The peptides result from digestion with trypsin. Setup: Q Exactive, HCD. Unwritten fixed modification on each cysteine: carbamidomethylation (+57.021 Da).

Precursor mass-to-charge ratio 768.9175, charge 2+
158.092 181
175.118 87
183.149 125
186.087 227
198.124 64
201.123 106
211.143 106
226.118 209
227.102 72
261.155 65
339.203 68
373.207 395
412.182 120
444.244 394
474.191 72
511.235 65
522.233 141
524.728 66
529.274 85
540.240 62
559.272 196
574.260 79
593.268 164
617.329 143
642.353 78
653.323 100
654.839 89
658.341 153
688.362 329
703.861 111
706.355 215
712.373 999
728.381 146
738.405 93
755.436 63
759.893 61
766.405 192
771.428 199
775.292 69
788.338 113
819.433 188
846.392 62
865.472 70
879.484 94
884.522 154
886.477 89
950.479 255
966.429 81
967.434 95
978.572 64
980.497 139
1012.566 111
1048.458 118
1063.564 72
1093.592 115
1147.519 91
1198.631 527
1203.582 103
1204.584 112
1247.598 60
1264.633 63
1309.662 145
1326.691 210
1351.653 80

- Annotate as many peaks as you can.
  158.092 -> QG-CO internal | 183.149 -> a2+ | 186.087 -> QG internal | 198.124 -> PQ-CO internal | 211.143 -> b2+ | 226.118 -> PQ internal | 227.102 -> PE internal | 339.203 -> b3+ | 373.207 -> y3+ | 412.182 -> PQGE internal | 444.244 -> y4+ | 540.240 -> PQGEQ internal | 559.272 -> y5+ | 653.323 -> b6+ | 654.839 -> y12-H2O++ | 658.341 -> y6+ | 703.861 -> y13-NH3++ | 712.373 -> y13++ | 766.405 -> b7+ | 771.428 -> y7+ | 879.484 -> b8+ | 978.572 -> b9+ | 1012.566 -> y9+ | 1093.592 -> b10+ | 1198.631 -> y11+ | 1309.662 -> y12-NH3+ | 1326.691 -> y12+

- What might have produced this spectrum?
  1. LPQGEQLLVDAPEK, 99%

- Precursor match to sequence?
  Theoretical m/z 768.9170; mass error +0.6 ppm.